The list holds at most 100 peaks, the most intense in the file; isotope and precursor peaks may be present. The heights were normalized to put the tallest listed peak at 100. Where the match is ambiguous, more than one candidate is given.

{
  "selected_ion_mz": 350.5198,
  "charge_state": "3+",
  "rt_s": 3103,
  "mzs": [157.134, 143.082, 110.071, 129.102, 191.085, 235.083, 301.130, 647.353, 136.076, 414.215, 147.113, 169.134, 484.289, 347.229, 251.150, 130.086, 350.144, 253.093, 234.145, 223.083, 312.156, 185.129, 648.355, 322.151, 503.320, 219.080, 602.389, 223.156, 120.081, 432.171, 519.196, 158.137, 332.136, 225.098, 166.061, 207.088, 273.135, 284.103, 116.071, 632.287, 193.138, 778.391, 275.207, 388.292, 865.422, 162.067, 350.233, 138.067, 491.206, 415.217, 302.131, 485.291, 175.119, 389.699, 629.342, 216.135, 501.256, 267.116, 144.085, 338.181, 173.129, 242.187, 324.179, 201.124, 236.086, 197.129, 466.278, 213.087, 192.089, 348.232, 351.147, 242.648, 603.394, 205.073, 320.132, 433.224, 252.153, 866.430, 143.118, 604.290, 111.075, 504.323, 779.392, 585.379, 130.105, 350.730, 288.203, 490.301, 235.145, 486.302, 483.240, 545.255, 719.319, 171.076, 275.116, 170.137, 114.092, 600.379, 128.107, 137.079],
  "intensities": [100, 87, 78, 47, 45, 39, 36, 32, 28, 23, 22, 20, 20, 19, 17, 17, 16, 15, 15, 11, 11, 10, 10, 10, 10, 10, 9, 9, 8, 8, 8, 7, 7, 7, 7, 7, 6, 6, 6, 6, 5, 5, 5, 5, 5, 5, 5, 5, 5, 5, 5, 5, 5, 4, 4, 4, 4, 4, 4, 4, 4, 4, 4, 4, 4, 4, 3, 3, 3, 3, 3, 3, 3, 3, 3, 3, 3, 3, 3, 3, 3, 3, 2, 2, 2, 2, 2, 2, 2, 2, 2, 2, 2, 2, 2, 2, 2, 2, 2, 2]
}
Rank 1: AISMYHLSK [0.99]
PTMs: none
Formula: C47H76N12O13S
Calculated monoisotopic mass: 1048.5376 Da
Measured neutral mass: 1048.538 Da
Assignments: 147.11: y1, 234.15: y2, 347.23: y3, 484.29: y4, 242.65: y4(2+), 647.35: y5, 324.18: y5(2+), 778.39: y6, 389.70: y6(2+), 865.42: y7, 185.13: b2, 129.10: y1-H2O, 130.09: y1-NH3, 216.14: y2-H2O, 466.28: y4-H2O, 629.34: y5-H2O, 157.13: a2, 338.18: internal HLS, 414.22: internal YHL, 432.17: internal MYH, 545.26: internal MYHL, 110.07: imm(H), 136.08: imm(Y), 111.08: imm(H) M+1, 130.11: y1-H2O M+1, 137.08: imm(Y) M+1, 158.14: a2 M+1, 348.23: y3 M+1, 415.22: internal YHL M+1, 485.29: y4 M+1, 648.36: y5 M+1, 779.39: y6 M+1, 866.43: y7 M+1

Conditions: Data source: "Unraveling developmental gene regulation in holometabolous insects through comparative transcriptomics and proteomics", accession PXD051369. The sample under study is from Bombyx mori. The sample: material: whole animal; time: egg, freshly laid (white); stage: egg. Proteolysis: trypsin. Spectra were recorded on Orbitrap Exploris 480 using HCD fragmentation.